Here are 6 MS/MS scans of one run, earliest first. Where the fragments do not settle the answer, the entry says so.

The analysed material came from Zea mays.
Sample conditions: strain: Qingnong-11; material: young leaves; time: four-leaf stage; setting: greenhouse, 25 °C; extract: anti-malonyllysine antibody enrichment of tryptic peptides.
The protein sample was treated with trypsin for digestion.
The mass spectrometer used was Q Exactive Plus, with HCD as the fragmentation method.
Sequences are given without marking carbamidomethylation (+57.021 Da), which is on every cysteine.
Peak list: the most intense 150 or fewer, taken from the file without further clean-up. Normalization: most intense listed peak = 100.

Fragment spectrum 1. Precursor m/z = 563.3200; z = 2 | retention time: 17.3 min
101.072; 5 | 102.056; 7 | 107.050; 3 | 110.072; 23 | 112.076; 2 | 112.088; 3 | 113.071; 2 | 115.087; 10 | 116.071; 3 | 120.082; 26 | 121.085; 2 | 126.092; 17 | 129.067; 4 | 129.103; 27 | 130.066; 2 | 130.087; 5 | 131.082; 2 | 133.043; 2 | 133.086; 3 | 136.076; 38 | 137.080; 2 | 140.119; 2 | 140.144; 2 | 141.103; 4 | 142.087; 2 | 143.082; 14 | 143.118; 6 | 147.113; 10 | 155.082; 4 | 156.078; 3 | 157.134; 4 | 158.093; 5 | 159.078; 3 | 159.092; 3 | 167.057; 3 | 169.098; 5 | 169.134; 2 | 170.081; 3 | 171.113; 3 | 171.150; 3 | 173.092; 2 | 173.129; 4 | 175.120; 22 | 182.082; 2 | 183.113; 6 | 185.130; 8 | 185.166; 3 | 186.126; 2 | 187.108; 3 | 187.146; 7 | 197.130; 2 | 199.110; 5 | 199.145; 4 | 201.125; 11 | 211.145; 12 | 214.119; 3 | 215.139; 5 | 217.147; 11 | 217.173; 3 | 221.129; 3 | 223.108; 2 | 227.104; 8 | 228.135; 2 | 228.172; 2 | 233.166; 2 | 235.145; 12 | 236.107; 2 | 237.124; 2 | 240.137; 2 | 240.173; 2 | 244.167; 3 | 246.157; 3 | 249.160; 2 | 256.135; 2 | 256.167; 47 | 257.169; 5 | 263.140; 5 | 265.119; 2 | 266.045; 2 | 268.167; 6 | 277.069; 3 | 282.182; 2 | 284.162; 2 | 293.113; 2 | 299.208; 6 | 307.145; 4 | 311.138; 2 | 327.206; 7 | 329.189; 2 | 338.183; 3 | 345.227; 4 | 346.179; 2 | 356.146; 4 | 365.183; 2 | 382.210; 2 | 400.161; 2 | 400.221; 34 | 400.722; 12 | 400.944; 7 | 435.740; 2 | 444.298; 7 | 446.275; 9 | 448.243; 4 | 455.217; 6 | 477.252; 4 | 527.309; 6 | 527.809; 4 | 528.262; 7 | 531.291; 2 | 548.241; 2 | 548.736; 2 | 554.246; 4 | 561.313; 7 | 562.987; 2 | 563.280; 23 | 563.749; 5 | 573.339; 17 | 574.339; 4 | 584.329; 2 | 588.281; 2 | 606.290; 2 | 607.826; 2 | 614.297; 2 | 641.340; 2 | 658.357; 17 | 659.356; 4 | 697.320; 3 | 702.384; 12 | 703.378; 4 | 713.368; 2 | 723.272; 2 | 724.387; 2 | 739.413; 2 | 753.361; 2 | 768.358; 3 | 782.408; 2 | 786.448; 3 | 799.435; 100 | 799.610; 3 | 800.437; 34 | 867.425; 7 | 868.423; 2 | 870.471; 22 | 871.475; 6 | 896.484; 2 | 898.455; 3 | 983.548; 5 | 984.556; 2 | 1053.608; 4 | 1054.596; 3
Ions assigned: 175.12: y1 +R | 246.16: y2 +A | 345.23: y3 +V | 444.30: y4 +V | 573.34: y5 +E | 702.38: y6 +E | 799.44: y7 +P | 400.22: y7²⁺ | 870.47: y8 +A | 435.74: y8²⁺ | 983.55: y9 +L | 1054.60: y10 +A | 143.08: b2 +AA | 256.17: b3 +L | 327.21: b4 +A | 158.09: y1-NH3 | 782.41: y7-NH3 | 115.09: a2 | 228.17: a3 | 299.21: a4 | 282.18: int. LAP | 356.15: int. PEE | 455.22: int. PEEV | 102.06: immonium E | 112.09: immonium R-NH3 | 257.17: b3 isotope | 400.72: y7²⁺ isotope | 574.34: y5 isotope | 703.38: y6 isotope | 800.44: y7 isotope | 871.48: y8 isotope | 984.56: y9 isotope
Ranked matches:
  AALAPEEVVAR (confidence 99%)
Monoisotopic mass: 1124.6190 Da; Matched intensity: 42%; Order not fixed by the main ion series: none

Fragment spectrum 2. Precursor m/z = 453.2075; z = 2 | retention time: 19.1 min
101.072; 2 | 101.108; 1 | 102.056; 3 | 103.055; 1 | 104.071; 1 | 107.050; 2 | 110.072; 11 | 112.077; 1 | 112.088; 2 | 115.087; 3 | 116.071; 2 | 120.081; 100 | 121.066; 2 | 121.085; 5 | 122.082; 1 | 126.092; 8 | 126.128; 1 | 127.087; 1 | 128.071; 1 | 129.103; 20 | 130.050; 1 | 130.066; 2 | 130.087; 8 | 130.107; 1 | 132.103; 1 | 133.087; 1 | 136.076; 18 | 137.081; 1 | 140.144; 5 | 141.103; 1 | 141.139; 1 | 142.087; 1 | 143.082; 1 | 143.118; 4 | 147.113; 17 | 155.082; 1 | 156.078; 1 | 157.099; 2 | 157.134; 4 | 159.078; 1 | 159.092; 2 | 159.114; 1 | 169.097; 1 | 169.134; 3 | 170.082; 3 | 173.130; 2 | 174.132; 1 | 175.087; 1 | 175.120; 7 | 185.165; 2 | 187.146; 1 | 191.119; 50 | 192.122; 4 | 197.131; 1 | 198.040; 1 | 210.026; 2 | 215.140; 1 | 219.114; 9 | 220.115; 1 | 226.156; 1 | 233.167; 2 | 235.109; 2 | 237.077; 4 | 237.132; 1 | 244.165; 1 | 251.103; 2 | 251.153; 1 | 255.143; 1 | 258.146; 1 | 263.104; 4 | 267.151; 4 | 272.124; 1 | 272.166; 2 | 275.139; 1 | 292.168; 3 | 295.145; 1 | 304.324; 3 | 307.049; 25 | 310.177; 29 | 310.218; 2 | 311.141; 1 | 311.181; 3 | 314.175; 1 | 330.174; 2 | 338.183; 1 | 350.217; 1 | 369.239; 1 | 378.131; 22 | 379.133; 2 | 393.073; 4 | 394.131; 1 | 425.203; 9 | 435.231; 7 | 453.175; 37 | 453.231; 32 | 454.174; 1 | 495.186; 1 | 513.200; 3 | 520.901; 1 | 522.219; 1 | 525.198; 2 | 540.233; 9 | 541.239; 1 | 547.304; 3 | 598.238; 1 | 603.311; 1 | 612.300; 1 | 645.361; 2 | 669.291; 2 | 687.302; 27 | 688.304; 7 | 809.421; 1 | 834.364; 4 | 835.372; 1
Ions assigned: 147.11: y1 +K | 310.18: y2 +Y | 425.20: y3 +D | 540.23: y4 +D | 687.30: y5 +F | 834.36: y6 +F | 219.11: b2 +AF | 129.10: y1-H2O | 130.09: y1-NH3 | 292.17: y2-H2O | 522.22: y4-H2O | 669.29: y5-H2O | 191.12: a2 | 338.18: a3 | 235.11: int. FD-CO | 263.10: int. FD | 267.15: int. FF-CO | 295.15: int. FF | 378.13: int. FDD | 394.13: int. DDY | 525.20: int. FFDD | 101.11: immonium K | 120.08: immonium F | 136.08: immonium Y | 121.09: immonium F isotope | 137.08: immonium Y isotope | 192.12: a2 isotope | 220.12: b2 isotope | 311.18: y2 isotope | 379.13: int. FDD isotope | 541.24: y4 isotope | 688.30: y5 isotope | 835.37: y6 isotope
Ranked matches:
  AFFDDYK (confidence 99%)
Monoisotopic mass: 904.3967 Da; Matched intensity: 60%; Order not fixed by the main ion series: none

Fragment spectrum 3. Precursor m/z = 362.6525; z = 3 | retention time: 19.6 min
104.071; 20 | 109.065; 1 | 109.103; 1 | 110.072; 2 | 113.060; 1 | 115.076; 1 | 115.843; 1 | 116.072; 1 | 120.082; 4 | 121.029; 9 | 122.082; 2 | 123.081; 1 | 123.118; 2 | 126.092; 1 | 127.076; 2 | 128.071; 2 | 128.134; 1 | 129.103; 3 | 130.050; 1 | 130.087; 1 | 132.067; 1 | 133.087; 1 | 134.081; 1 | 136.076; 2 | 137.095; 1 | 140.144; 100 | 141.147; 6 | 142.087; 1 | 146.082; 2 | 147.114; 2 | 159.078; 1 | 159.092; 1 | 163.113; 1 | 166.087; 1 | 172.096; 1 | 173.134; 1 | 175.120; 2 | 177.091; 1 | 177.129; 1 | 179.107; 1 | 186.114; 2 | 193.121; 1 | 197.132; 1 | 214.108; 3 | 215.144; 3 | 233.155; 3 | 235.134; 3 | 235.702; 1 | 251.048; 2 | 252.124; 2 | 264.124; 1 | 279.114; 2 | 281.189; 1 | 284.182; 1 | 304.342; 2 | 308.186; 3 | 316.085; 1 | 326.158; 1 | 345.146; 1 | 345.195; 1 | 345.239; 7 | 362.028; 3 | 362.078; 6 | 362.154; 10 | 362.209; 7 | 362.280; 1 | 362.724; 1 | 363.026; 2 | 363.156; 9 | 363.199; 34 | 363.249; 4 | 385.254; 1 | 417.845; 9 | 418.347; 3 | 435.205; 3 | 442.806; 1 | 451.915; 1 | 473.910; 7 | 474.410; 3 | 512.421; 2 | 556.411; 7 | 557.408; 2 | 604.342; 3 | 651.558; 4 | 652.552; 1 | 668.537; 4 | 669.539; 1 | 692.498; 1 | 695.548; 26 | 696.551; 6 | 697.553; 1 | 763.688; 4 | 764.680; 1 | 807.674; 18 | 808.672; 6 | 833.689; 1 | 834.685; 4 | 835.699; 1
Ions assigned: no ion series assigned
Ranked matches: none found

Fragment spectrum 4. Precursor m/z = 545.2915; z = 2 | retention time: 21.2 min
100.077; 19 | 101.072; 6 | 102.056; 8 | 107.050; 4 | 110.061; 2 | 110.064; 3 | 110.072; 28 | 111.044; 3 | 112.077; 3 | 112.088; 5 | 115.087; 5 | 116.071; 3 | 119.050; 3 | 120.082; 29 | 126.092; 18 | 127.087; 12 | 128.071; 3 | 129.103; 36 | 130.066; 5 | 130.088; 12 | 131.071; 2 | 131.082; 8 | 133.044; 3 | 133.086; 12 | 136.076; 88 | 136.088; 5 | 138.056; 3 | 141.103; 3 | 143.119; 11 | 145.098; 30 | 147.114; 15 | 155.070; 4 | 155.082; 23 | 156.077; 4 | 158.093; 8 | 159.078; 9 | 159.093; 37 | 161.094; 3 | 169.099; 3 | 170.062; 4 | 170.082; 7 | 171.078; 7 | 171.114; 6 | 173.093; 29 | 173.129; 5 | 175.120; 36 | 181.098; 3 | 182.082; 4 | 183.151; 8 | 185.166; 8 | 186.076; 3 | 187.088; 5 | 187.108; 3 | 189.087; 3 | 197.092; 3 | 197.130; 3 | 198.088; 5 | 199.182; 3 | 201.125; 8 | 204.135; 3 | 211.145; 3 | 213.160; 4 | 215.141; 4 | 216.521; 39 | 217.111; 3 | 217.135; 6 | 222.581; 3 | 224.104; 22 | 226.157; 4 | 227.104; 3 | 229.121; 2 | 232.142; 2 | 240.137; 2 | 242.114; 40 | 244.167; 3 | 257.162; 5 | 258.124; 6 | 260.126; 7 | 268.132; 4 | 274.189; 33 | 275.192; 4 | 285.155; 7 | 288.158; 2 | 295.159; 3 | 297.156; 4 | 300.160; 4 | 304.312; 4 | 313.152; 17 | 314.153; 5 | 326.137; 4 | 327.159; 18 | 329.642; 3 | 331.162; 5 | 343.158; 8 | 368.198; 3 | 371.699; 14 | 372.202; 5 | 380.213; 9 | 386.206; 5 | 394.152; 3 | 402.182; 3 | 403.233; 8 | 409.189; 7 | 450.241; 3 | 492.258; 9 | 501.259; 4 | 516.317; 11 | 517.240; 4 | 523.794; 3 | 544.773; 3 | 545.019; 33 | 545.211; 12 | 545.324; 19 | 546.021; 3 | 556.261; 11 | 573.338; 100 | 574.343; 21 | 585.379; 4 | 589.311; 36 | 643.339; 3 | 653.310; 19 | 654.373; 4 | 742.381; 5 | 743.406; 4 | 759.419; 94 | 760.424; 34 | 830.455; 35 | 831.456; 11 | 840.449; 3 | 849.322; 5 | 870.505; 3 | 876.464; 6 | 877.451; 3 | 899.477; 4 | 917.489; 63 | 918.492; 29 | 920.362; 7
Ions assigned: 175.12: y1 +R | 274.19: y2 +V | 403.23: y3 +E | 516.32: y4 +L | 573.34: y5 +G | 759.42: y6 +W | 380.21: y6²⁺ | 830.46: y7 +A | 917.49: y8 +S | 173.09: b2 +AT | 260.13: b3 +S | 331.16: b4 +A | 517.24: b5 +W | 158.09: y1-NH3 | 257.16: y2-NH3 | 386.21: y3-NH3 | 371.70: y6-NH3²⁺ | 899.48: y8-H2O | 450.24: y8-H2O²⁺ | 501.26: y9-NH3²⁺ | 155.08: b2-H2O | 242.11: b3-H2O | 313.15: b4-H2O | 145.10: a2 | 131.08: int. SA-CO | 143.12: int. GL-CO | 159.08: int. SA | 161.09: int. TS-CO | 171.08: int. TS-H2O | 171.11: int. GL | 189.09: int. TS | 201.13: int. EV-CO | 229.12: int. EV | 258.12: int. AW | 300.16: int. GLE | 402.18: int. SAWG | 102.06: immonium E | 112.09: immonium R-NH3 | 159.09: immonium W | 275.19: y2 isotope | 314.15: b4-H2O isotope | 372.20: y6-NH3²⁺ isotope | 574.34: y5 isotope | 760.42: y6 isotope | 831.46: y7 isotope | 918.49: y8 isotope
Ranked matches:
  ATSAWGLEVR (confidence 99%)
Monoisotopic mass: 1088.5615 Da; Matched intensity: 51%; Order not fixed by the main ion series: A1-T2

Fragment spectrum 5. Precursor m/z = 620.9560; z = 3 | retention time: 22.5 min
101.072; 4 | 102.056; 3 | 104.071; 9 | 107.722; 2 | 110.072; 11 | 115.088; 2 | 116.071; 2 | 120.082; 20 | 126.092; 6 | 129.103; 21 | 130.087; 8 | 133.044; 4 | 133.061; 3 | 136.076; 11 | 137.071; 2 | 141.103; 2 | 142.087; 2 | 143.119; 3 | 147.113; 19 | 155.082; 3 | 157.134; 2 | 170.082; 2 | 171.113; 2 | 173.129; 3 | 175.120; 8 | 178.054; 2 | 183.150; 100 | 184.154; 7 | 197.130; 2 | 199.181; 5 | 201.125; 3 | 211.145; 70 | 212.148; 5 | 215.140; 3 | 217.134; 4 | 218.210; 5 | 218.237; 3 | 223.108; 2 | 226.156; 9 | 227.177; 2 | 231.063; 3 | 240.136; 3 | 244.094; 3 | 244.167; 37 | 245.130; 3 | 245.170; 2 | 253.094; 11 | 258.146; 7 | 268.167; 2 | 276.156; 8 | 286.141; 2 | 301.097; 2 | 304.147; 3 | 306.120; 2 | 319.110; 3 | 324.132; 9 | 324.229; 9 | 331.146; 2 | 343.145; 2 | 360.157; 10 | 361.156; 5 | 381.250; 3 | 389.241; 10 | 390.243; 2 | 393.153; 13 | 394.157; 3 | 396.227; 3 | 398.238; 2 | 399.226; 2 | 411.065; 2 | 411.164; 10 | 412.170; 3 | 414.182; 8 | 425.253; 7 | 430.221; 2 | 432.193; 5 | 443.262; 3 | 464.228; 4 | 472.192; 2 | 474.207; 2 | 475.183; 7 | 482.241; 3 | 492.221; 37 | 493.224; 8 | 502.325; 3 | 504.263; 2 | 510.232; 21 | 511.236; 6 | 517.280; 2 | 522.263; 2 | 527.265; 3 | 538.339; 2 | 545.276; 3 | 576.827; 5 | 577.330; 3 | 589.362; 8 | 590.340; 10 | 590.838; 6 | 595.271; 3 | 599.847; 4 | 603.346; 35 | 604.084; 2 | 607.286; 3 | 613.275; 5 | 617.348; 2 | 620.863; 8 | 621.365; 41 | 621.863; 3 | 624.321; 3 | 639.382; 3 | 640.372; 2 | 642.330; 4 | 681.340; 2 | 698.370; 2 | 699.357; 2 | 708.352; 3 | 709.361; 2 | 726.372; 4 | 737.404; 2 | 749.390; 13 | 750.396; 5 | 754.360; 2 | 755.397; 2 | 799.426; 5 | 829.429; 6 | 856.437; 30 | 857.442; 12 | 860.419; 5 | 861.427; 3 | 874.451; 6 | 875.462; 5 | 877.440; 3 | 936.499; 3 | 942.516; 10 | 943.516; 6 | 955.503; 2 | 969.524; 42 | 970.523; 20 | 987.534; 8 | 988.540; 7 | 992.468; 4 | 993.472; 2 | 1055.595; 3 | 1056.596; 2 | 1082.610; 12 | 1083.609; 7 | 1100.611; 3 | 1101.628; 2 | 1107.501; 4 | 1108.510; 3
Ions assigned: 147.11: y1 +K | 276.16: y2 +E | 389.24: y3 +L | 502.33: y4 +I | 589.36: y5 +S | 749.39: y6 +C | 877.44: y7 +Q | 992.47: y8 +D | 1107.50: y9 +D | 253.09: b2 +DH | 324.13: b3 +A | 411.16: b4 +S | 510.23: b5 +V | 607.29: b6 +P | 304.15: b6²⁺ | 754.36: b7 +F | 129.10: y1-H2O | 130.09: y1-NH3 | 258.15: y2-H2O | 860.42: y7-NH3 | 430.22: y7-H2O²⁺ | 306.12: b3-H2O | 393.15: b4-H2O | 492.22: b5-H2O | 482.24: a5 | 343.15: int. CSI-H2O | 360.16: int. PFD | 361.16: int. CSI | 475.18: int. PFDD | 101.07: immonium Q | 102.06: immonium E | 110.07: immonium H | 120.08: immonium F | 133.04: immonium C(cam) | 390.24: y3 isotope | 394.16: b4-H2O isotope | 412.17: b4 isotope | 493.22: b5-H2O isotope | 511.24: b5 isotope | 750.40: y6 isotope | 861.43: y7-NH3 isotope | 993.47: y8 isotope | 1108.51: y9 isotope
Ranked matches:
  DHASVPFDDQCSILEK (confidence 99%)
Monoisotopic mass: 1859.8360 Da; Matched intensity: 30%; Order not fixed by the main ion series: D1-H2

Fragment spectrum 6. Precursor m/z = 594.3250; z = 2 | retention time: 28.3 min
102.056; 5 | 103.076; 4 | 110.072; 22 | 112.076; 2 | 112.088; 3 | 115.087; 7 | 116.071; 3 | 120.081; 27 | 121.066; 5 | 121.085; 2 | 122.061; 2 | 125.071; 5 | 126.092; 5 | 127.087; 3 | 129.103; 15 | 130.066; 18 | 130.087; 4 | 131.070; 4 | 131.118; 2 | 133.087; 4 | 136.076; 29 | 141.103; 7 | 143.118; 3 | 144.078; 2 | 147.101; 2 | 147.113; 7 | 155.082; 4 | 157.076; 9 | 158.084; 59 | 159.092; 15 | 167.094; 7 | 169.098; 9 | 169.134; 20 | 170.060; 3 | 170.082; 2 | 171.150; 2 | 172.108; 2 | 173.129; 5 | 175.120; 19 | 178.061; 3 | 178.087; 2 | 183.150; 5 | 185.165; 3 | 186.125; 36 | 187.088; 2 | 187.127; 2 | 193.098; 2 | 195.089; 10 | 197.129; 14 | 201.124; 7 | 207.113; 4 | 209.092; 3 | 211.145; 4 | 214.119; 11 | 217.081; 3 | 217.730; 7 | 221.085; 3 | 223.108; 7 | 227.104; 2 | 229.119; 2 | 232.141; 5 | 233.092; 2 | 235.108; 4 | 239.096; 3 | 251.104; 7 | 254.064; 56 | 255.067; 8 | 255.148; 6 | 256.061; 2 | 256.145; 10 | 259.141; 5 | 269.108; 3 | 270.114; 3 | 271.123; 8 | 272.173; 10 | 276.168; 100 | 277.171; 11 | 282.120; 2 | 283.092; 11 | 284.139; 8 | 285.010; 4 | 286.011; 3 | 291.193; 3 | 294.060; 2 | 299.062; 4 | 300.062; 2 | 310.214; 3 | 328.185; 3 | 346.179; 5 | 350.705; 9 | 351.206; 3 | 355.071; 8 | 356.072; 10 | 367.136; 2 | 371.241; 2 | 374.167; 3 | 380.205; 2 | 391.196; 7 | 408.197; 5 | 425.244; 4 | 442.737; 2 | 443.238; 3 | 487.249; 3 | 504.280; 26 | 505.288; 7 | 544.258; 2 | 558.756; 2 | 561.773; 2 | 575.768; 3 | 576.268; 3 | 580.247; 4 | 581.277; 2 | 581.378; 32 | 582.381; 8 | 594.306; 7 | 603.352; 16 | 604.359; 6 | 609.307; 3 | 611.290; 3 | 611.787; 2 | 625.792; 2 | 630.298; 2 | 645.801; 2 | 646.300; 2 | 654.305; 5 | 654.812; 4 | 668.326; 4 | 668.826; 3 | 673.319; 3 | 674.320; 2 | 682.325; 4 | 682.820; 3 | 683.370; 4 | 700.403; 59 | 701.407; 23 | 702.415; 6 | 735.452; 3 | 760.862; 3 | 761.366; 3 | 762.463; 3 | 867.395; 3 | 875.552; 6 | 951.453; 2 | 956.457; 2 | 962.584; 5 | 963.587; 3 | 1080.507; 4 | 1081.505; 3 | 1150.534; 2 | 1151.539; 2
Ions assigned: no ion series assigned
Ranked matches: unassigned